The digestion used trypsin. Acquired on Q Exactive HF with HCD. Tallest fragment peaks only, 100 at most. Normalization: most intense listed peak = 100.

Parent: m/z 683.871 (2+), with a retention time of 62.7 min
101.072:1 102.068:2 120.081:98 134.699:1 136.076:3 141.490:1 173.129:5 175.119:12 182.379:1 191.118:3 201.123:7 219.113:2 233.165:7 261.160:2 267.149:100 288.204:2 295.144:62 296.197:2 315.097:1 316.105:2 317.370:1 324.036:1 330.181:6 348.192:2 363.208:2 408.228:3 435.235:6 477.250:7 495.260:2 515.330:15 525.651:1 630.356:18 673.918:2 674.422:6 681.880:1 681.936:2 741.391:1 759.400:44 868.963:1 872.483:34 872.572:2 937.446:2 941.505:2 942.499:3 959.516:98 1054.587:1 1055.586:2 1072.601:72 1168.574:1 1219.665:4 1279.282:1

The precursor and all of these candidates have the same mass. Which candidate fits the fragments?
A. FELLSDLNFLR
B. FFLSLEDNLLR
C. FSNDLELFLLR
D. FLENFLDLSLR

Answer: B

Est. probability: 0.99
Fragment matches:
  175.119 y1 +R
  288.204 y2 +L
  515.330 y4 +NL
  630.356 y5 +D
  759.400 y6 +E
  872.483 y7 +L
  959.516 y8 +S
  1072.601 y9 +L
  1219.665 y10 +F
  295.144 b2 +FF
  408.228 b3 +L
  495.260 b4 +S
  741.391 y6-H2O
  941.505 y8-H2O
  1054.587 y9-H2O
  477.250 b4-H2O
  267.149 a2
  173.129 internal LS-CO
  201.123 internal LS
  233.165 internal FL-CO
  261.160 internal FL
  330.181 internal FLS-H2O
  348.192 internal FLS
  120.081 Imm-F